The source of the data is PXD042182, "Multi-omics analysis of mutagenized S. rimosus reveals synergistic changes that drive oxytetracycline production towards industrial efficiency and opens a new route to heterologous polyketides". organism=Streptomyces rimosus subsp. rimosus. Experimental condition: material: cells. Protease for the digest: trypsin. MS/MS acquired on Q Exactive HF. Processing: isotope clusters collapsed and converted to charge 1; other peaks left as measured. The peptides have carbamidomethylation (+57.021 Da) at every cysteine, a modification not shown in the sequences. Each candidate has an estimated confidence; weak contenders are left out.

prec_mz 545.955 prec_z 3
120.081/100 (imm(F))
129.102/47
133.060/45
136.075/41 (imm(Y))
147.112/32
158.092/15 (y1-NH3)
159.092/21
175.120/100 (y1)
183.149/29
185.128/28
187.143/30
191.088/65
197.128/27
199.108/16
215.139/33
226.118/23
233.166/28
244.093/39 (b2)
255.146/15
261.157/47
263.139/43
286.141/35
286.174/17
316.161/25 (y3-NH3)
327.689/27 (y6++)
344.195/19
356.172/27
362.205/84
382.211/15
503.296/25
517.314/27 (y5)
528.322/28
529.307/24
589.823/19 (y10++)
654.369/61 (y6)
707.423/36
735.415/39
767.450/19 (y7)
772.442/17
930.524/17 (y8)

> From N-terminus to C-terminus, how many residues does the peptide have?
Its length is 14 residues.

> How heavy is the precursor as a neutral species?
1634.843 Da, calculated as (m/z − 1.00728) × 3.

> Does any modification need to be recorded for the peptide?
Negative.

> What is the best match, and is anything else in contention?
1. DQTLFTYLHLAASR (99%)

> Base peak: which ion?
m/z 175.120 is identified as y1, representing the last residue (R), charge 1+.

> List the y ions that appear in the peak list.
y1, y5, y6, y7, y8 and y10.

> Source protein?
Alanine dehydrogenase (ald2, A0ABY3Z976), residues 88 to 101.